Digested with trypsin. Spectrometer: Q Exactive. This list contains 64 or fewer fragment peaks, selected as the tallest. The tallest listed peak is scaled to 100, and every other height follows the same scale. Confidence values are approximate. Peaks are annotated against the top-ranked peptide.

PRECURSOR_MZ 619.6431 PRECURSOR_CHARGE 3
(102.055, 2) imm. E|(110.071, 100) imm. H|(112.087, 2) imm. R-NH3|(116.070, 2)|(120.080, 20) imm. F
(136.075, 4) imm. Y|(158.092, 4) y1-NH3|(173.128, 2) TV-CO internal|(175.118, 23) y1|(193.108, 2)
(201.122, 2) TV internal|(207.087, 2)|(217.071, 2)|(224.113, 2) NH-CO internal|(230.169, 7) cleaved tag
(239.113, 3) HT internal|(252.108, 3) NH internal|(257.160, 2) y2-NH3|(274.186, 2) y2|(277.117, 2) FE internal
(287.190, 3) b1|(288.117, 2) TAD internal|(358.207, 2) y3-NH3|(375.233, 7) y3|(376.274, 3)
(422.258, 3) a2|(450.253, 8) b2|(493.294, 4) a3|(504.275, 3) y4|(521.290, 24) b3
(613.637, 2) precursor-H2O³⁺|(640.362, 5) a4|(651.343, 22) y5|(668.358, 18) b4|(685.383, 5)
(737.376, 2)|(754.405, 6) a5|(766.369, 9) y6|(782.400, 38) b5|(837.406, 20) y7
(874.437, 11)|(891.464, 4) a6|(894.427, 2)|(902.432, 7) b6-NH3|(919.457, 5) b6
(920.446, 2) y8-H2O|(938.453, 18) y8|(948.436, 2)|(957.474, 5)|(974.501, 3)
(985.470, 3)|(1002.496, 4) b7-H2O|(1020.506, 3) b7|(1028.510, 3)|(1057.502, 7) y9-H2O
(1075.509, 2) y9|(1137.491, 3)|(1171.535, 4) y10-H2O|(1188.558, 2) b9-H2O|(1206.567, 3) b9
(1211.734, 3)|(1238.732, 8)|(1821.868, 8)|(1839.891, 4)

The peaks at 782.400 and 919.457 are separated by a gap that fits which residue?
The distance between the peaks is 137.057, which fits the residue mass of histidine (H), 137.059.

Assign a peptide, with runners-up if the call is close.
(+229.16)-GYAFNHTADFETVR
Conf.: 0.99
Other candidates: none